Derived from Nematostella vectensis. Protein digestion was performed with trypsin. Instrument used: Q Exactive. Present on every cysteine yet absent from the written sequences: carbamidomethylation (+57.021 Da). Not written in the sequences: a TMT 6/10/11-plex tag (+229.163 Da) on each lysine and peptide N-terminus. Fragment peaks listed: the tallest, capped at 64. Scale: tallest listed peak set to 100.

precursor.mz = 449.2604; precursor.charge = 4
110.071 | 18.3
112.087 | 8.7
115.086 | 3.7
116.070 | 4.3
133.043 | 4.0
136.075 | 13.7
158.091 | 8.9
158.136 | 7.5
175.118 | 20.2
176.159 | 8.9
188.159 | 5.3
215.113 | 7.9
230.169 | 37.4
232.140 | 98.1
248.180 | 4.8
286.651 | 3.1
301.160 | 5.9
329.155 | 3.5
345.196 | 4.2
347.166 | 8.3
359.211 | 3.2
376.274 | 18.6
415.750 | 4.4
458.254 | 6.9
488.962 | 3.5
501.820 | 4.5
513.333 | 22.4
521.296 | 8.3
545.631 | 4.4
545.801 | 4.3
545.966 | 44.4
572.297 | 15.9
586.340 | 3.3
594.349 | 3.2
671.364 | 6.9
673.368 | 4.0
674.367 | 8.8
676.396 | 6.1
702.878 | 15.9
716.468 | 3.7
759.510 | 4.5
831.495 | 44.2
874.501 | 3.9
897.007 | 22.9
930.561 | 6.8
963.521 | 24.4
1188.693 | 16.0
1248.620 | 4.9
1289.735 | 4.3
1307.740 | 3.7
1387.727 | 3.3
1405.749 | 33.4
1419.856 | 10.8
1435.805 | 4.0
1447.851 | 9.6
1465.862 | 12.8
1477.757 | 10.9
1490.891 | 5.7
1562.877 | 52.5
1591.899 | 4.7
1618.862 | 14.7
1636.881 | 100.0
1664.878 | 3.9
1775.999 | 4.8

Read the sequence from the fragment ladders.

At charge 4+, a precursor m/z of 449.2604 gives a neutral mass of 1793.012 Da.

Series: y; read from: C-terminus; start: water plus a proton (19.018):
y1 175.118: +156.100 = R
y2 232.140: +57.022 = G
y3 347.166: +115.026 = perhaps D
y? 963.521: +616.355 = a gap of unknown composition
y? 1435.805: +472.284 = possibly D + K(+229.16) (order not shown)
From the final y ion to the full peptide (MH+): 358.21 = E with the terminal +229.16

b ladder, read from the N-terminal end, beginning with a proton (1.007):
b1 359.211: +358.204 = E with the terminal +229.16
b2 716.468: +357.257 = K(+229.16)
b3 831.495: +115.027 = D
b4 930.561: +99.066 = V
b6 1447.851: +517.290 = possibly C(+57.02) + K(+229.16) (order not shown)
b7 1562.877: +115.026 = perhaps D
Delta mass, final b ion to full peptide (MH+ minus water): 213.13 = possibly G + R (order not shown)

Putting the steps together: EKDV[gap 517.290][gap 115.026]GR. This is not a full sequence.

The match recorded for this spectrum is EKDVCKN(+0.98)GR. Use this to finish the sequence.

517.290: C(+57.02)K(+229.16), 517.289 by calculation
115.026: N(+0.98), 115.027 by calculation
Peptide mass: 1793.007 Da (calculated).

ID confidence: very high, 99%
Peak labels: 112.087 R-17 immonium; 133.043 C(cam) immonium; 158.091 y(1)-17; 175.118 y(1); 215.113 y(2)-17; 230.169 whole tag; 232.140 y(2); 329.155 y(3)-18; 347.166 y(3); 359.211 b(1); 545.801 b(5)^2+; 716.468 b(2); 831.495 b(3); 930.561 b(4); 963.521 y(6); 1419.856 a(6); 1435.805 y(8); 1447.851 b(6); 1562.877 b(7)